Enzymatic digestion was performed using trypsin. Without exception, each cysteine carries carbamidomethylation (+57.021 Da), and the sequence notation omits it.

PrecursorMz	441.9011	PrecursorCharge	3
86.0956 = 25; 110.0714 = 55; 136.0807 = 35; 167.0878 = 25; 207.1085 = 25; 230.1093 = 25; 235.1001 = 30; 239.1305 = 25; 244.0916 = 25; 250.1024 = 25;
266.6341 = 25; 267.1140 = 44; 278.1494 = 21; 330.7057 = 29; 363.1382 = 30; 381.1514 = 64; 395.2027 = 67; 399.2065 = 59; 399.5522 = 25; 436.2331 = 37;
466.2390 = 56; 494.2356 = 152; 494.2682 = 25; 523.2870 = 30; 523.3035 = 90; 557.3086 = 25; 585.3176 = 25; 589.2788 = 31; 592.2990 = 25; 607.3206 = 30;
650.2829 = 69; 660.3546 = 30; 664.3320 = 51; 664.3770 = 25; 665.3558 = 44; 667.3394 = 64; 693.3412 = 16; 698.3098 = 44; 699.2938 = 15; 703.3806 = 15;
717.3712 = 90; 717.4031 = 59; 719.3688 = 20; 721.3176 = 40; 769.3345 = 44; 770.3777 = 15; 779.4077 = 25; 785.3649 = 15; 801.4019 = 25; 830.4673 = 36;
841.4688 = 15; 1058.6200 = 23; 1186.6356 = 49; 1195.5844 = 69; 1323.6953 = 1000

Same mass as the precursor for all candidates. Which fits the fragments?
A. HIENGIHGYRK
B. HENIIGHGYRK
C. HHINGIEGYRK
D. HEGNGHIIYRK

B
For the b and y ions, the match counts are 7 for A, 11 for B, 3 for C and 2 for D.

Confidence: 0.99
Assigned peaks:
imm L/I: 86.0956
imm H: 110.0714
b2+: 267.1140
b3-H2O+: 363.1382
b3+: 381.1514
precursor-NH3+++: 436.2331
a4+: 466.2390
b4+: 494.2356
y4+: 523.3035
y10-NH3++: 585.3176
b5+: 607.3206
y5+: 660.3546
b6+: 664.3320
y6+: 717.3712
b7+: 801.4019
y7+: 830.4673
y10+: 1186.6356
precursor+: 1323.6953